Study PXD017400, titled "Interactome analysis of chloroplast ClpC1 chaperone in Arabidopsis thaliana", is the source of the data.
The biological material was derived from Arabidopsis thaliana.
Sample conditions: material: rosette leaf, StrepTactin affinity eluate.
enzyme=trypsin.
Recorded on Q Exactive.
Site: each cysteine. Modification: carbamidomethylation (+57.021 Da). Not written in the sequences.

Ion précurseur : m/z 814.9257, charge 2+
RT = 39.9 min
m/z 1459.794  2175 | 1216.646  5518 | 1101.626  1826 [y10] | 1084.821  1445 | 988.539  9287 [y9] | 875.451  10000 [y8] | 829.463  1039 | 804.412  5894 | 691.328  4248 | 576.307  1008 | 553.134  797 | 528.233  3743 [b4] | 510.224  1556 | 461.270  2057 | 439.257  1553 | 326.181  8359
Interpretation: M[Oxidation]DKHIIDGRTVEAK
Est. probability: 0.60
Not ruled out: another sequence or form, 0.40